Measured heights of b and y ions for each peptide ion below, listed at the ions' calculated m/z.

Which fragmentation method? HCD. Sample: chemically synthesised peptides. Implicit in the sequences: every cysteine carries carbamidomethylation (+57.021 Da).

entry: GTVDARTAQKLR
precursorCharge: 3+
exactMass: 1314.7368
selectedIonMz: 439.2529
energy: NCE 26
mass: [159.076, 175.119, 208.653, 258.145, 272.682, 288.203, 300.659, 308.200, 351.182, 358.724, 373.172, 416.298, 436.775, 444.209, 450.730, 472.293, 529.807, 544.357, 579.341, 600.310, 629.865, 701.358, 716.441, 772.395, 900.453]
h: [27, 4, 1, 1, 1, 2, 1, 1, 1, 1, 1, 4, 4, 1, 1, 59, 100, 2, 87, 1, 1, 1, 1, 1, 1]
label: ["b_2", "y_1", "y_3^2", "b_3", "y_4^2", "y_2", "b_6^2", "y_5^2", "b_7^2", "y_6^2", "b_4", "y_3", "y_7^2", "b_5", "b_9^2", "y_8^2", "y_9^2", "y_4", "y_10^2", "b_6", "y_11^2", "b_7", "y_6", "b_8", "b_9"]

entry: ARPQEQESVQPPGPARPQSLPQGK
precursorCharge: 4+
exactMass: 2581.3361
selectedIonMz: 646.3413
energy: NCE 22
mass: [147.113, 204.134, 228.146, 355.683, 393.560, 420.204, 429.246, 444.918, 453.257, 463.720, 477.269, 513.254, 519.955, 552.978, 577.283, 582.299, 589.836, 618.346, 625.810, 666.873, 710.358, 715.399, 779.428, 785.740, 828.963, 839.401, 864.942, 872.479, 926.433, 937.000, 1025.501, 1153.560]
h: [1, 1, 3, 1, 1, 3, 1, 4, 1, 7, 45, 11, 2, 1, 28, 1, 1, 1, 5, 19, 1, 100, 10, 1, 1, 3, 1, 1, 6, 1, 7, 10]
label: ["y_1", "y_2", "b_2", "b_6^2", "y_11^3", "b_7^2", "y_4", "y_13^3", "b_4", "b_8^2", "y_14^3", "b_9^2", "y_15^3", "y_16^3", "b_10^2", "b_5", "y_11^2", "y_12^2", "b_11^2", "y_13^2", "b_6", "y_14^2", "y_15^2", "y_22^3", "y_16^2", "b_7", "b_16^2", "y_17^2", "b_8", "y_18^2", "b_9", "b_10"]

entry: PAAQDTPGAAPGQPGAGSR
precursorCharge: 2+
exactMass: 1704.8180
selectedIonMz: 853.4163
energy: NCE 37
mass: [169.097, 175.119, 240.134, 262.151, 319.172, 368.193, 390.210, 413.712, 447.231, 483.220, 544.284, 561.786, 584.267, 672.342, 681.320, 729.364, 738.342, 809.379, 826.417, 880.416, 897.454, 968.491, 1025.512, 1122.565, 1162.549, 1223.613, 1338.640, 1466.698, 1537.735, 1608.772]
h: [30, 5, 25, 2, 3, 19, 3, 1, 2, 18, 34, 3, 5, 2, 1, 4, 1, 8, 56, 3, 19, 6, 13, 100, 1, 18, 13, 3, 3, 1]
label: ["b_2", "y_1", "b_3", "y_2", "y_3", "b_4", "y_4", "y_9^2", "y_5", "b_5", "y_6", "y_13^2", "b_6", "y_7", "b_7", "y_8", "b_8", "b_9", "y_9", "b_10", "y_10", "y_11", "y_12", "y_13", "b_13", "y_14", "y_15", "y_16", "y_17", "y_18"]

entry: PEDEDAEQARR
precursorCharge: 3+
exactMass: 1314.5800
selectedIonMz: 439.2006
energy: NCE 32
mass: [175.119, 227.103, 265.662, 330.183, 342.130, 365.701, 402.257, 423.215, 487.736, 530.316, 545.250, 571.241, 586.199, 609.771, 657.236, 659.358]
h: [9, 8, 7, 1, 3, 46, 2, 11, 33, 2, 70, 1, 3, 100, 1, 1]
label: ["y_1", "b_2", "y_4^2", "y_5^2", "b_3", "y_6^2", "y_3", "y_7^2", "y_8^2", "y_4", "y_9^2", "b_10^2", "b_5", "y_10^2", "b_6", "y_5"]

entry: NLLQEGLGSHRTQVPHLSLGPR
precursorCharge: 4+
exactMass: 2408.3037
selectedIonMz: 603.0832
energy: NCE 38
mass: [175.119, 228.134, 272.172, 329.193, 341.218, 390.230, 438.756, 442.277, 529.309, 547.969, 585.664, 603.323, 604.671, 642.393, 647.685, 680.894, 690.371, 728.066, 749.423, 779.452, 792.940, 821.450, 876.505, 877.992, 906.503, 971.024, 1035.054, 1204.680]
h: [6, 10, 1, 2, 5, 3, 7, 2, 9, 2, 1, 100, 4, 9, 2, 2, 2, 1, 2, 3, 2, 10, 13, 2, 9, 9, 1, 1]
label: ["y_1", "b_2", "y_2", "y_3", "b_3", "y_7^2", "y_8^2", "y_4", "y_5", "y_15^3", "y_16^3", "b_11^2", "y_17^3", "y_6", "y_18^3", "y_12^2", "y_19^3", "y_20^3", "y_13^2", "y_7", "y_14^2", "y_15^2", "y_8", "y_16^2", "y_17^2", "y_18^2", "y_19^2", "y_11"]

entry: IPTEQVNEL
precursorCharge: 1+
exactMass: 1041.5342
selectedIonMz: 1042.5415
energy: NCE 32
mass: [211.144, 312.192, 375.187, 441.234, 569.293, 602.314, 668.361, 782.404, 911.447, 929.457]
h: [19, 13, 7, 35, 100, 9, 63, 26, 33, 34]
label: ["b_2", "b_3", "y_3", "b_4", "b_5", "y_5", "b_6", "b_7", "b_8", "y_8"]